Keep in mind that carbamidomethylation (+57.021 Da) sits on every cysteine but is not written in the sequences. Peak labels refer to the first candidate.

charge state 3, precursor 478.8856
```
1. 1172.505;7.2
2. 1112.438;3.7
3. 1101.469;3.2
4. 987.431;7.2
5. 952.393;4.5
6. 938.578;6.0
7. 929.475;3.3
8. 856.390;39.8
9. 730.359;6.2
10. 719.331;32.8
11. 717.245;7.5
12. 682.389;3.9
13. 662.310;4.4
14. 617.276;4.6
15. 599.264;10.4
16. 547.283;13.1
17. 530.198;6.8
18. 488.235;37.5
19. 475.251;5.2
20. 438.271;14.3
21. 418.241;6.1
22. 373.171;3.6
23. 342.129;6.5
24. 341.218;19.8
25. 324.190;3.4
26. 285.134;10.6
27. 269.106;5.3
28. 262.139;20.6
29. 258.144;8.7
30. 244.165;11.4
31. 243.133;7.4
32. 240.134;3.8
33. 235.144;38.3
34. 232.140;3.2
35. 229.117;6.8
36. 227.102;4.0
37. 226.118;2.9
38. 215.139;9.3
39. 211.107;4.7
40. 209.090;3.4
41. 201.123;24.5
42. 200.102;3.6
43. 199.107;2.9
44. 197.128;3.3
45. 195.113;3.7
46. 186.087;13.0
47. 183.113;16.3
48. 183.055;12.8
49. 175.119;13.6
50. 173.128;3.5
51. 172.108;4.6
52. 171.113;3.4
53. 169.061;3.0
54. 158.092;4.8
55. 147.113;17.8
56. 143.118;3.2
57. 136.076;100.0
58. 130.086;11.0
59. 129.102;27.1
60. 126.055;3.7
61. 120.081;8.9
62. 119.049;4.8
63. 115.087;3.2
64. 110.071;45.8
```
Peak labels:
mz,ion
175.12,y1 +R
232.14,y2 +G
418.24,y4 +SV
547.28,y5 +E
662.31,y6 +D
719.33,y7 +G
856.39,y8 +H
987.43,y9 +M
1101.47,y10 +N
1172.51,y11 +A
158.09,y1-NH3
235.14,a2
143.12,int(VA-CO)
171.11,int(VA)
186.09,int(AN)
269.11,int(MH)
373.17,int(ESVG)
110.07,imm. H
136.08,imm. Y
ID: YVANMHGDESVGR
Reliability: almost certain, 99%
Share of listed intensity explained: 47%
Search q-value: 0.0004
Order not fixed by the main ion series: Y1-V2, S10-V11

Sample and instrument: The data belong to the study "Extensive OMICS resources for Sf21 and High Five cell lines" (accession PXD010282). Species in the dataset: Spodoptera frugiperda and Trichoplusia ni. Recorded for this sample: strain: Sf21; material: cells; extract: tryptic peptides, high pH reversed-phase prefractionated; method: MaxQuant Andromeda peak list, HCD FTMS. Proteins were cut into peptides with trypsin. Processing: isotope clusters collapsed and converted to charge 1; other peaks left as measured.